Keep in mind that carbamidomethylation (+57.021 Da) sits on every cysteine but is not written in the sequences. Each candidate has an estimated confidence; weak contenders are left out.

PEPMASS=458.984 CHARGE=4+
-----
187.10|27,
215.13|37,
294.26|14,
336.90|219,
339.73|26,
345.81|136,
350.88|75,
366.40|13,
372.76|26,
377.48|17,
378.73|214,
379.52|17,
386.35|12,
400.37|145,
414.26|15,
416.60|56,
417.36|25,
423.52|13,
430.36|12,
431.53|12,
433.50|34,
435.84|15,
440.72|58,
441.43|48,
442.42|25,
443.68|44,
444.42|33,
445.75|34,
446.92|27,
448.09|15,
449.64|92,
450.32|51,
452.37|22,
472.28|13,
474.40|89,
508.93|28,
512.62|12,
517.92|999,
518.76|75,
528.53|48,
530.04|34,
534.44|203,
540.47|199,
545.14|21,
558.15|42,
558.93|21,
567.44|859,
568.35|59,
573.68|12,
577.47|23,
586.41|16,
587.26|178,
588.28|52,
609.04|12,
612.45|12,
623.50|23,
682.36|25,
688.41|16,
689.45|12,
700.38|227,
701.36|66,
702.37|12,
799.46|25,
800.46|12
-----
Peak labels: 450.32 y3, 474.40 y8^2, 517.92 y9^2, 345.81 y9^3, 567.44 y10^2, 378.73 y10^3, 540.47 y14^3, 215.13 b2, 700.38 b6, 799.46 b7, 400.37 b7^2, 443.68 b8^2, 682.36 b6-H2O, 187.10 a2, 587.26 b5 or y4, 701.36 b6 13C, 800.46 b7 13C
ID: TLEQDIVSDTSGHFKR 0.99
Mods: none | Chemical formula: C78H125N23O28 | Monoisotopic mass: 1831.9064 Da | Explained intensity: 66% | Observed mass: 1831.907 Da | Stretches of unproven order: T1-L2, E3-I6, D9-H13, F14-R16

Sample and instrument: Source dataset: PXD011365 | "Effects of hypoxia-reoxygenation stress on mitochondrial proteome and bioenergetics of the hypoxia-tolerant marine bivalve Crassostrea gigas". Source organism: Magallana gigas. Sample conditions: material: gill mitochondria; extract: phosphoprotein-enriched mitochondrial proteins. Digest: trypsin. The data were collected using CID fragmentation. MS2 resolution: low (0.5 m/z tolerance).